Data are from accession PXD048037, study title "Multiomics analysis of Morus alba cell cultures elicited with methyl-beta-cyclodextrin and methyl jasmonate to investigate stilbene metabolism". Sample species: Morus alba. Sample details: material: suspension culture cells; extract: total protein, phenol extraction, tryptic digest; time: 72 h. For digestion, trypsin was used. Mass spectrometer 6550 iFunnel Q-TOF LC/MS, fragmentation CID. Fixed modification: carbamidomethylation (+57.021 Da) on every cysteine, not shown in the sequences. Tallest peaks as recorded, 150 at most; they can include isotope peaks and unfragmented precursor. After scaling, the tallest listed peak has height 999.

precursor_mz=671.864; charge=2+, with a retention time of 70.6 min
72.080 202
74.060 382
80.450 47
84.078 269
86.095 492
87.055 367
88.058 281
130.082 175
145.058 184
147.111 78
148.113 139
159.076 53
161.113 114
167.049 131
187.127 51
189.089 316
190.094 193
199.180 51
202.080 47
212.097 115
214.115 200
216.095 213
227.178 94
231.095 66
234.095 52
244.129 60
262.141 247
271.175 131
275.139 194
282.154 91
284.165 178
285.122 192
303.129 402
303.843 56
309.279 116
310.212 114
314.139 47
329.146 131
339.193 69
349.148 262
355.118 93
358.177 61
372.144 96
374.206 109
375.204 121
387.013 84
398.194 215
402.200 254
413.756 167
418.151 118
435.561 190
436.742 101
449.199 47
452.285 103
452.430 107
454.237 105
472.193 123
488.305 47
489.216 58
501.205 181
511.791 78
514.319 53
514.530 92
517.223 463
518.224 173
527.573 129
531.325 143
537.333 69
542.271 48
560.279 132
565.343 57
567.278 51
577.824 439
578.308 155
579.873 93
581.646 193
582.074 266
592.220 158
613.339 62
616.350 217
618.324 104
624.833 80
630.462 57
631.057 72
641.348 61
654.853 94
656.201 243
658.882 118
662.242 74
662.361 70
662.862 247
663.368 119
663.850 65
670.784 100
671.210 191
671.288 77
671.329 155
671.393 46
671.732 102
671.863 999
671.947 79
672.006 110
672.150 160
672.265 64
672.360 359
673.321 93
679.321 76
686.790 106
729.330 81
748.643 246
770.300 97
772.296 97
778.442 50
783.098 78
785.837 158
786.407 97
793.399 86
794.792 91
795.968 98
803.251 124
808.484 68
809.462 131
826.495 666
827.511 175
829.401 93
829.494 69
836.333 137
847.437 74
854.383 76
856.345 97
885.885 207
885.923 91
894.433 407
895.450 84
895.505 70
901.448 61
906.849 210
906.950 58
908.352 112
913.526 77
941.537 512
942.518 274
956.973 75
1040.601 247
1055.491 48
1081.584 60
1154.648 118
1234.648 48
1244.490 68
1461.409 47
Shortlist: {"TSNVDPLQLLDK": "99%"}
PTMs: none
Calculated mass: 1341.7140 Da
Backbone bonds with an ion: 7 of 11
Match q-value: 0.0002
Precursor neutral mass: 1341.713 Da
Marked peaks: 671.86 (p^2), 826.50 (y7), 941.54 (y8), 86.10 (L/I immonium), 517.22 (b5), 577.82 (y10^2), 303.13 (b3), 74.06 (a1), 87.06 (N immonium), 189.09 (b2), 402.20 (b4), 662.86 (p-H2O^2), 1040.60 (y9), 262.14 (y2), 72.08 (V immonium), 275.14 (a3), 285.12 (b3-H2O), 518.22 (b5+i), 413.76 (y7^2), 329.15 (NVD internal), 809.46 (y7-NH3), 663.37 (p-H2O^2+i), 1154.65 (y10), 374.21 (a4), 452.29 (PLQL internal), 511.79 (y9-H2O^2), 147.11 (y1), 808.48 (y7-H2O), 244.13 (y2-H2O), 1081.58 (b10), 488.31 (y4)